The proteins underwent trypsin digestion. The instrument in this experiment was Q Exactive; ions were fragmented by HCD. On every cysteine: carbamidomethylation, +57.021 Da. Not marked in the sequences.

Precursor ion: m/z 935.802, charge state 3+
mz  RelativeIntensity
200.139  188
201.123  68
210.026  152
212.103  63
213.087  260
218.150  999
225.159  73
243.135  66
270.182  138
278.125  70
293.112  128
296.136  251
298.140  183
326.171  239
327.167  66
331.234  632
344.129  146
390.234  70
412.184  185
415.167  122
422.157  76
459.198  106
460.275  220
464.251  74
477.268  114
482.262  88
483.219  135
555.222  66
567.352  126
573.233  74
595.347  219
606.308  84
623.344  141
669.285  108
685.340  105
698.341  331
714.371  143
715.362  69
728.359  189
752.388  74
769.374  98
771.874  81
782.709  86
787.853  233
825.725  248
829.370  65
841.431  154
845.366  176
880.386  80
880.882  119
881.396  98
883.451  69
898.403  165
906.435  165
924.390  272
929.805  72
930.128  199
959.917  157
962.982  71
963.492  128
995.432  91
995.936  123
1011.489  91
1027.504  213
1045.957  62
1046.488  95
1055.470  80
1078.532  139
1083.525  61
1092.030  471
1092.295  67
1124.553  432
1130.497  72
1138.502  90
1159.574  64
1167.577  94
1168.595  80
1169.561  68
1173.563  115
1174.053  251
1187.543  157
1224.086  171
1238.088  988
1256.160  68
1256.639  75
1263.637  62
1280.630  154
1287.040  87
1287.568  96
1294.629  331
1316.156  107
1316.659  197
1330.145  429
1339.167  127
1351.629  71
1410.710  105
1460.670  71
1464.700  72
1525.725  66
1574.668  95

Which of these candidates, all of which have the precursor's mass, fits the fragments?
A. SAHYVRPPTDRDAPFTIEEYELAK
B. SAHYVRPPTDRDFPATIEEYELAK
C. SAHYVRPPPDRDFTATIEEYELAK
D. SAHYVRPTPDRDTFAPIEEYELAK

Chosen: B (SAHYVRPPTDRDFPATIEEYELAK). Ion types: b and y; matched: 22 for A, 24 for B, 17 for C and 22 for D.

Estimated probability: 99%
Marked peaks:
218.15 → y2
331.23 → y3
460.28 → y4
623.34 → y5
752.39 → y6
1263.64 → y11
1410.71 → y12
1525.73 → y13
841.43 → y14++
296.14 → b3
459.20 → b4
714.37 → b6
1124.55 → b10
1280.63 → b11
698.34 → b12++
771.87 → b13++
906.44 → b16++
962.98 → b17++
1027.50 → b18++
1092.03 → b19++
1173.56 → b20++
1238.09 → b21++
1294.63 → b22++
1330.15 → b23++
200.14 → y2-H2O
201.12 → y2-NH3
606.31 → y5-NH3
1078.53 → y9-NH3
278.13 → b3-H2O
1083.53 → b19-NH3++
929.81 → parent-H2O+++
930.13 → parent-NH3+++
243.14 → int. IE
293.11 → int. EY
422.16 → int. EEY
963.49 → b17++ iso1
Likely also present: GVLPDLPMDASAPAENATAASADGGGTDGSHHYESKGSV (4+), giving b3 270.18, y4 390.23, y5 477.27, b5 482.26, b6 595.35, y7 769.37, b12 1167.58, y11 1187.54, b15 1464.70